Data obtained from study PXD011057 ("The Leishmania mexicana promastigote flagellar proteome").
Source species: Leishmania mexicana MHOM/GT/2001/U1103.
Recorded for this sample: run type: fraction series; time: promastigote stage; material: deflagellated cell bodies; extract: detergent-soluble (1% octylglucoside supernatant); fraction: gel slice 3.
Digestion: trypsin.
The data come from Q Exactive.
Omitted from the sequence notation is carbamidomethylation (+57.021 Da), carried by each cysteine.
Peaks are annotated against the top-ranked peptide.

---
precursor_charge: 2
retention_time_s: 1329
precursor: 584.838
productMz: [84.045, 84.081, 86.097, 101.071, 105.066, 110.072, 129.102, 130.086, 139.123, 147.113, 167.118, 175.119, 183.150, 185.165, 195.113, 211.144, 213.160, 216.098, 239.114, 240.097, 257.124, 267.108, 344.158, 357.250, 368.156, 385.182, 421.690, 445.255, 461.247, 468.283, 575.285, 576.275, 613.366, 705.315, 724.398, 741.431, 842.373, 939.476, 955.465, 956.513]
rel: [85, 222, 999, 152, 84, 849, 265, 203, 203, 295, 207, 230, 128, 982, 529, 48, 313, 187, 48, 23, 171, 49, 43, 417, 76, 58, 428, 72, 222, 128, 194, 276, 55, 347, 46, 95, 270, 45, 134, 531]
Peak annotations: 86.097 Imm-L/I, 185.165 a2, 956.513 y8, 357.250 y3, 213.160 b2, 147.113 y1, 129.102 y1-H2O, 84.081 Imm-K-NH3, 130.086 y1-NH3, 216.098 internal-SQ, 257.124 internal-QQ, 101.071 Imm-Q, 468.283 y4-NH3, 183.150 internal-PI-CO, 741.431 y6, 84.045 Imm-Q-NH3, 385.182 internal-QQQ, 613.366 y5, 211.144 internal-PI, 724.398 y6-NH3, 344.158 internal-SQQ
Possible sequences:
1. VLSQQQQPIK (secure)
Modifications: none | Elemental formula: C51H89N15O16 | Theoretical neutral mass: 1167.6612 Da | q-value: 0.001 | From protein: arginine--tRNA ligase (LMXM_27_1310, E9AZ37) | Position in protein: 55-64 | Observed mass: 1167.661 Da | Residues the ladder does not order: V1-L2, S3-Q4, P8-I9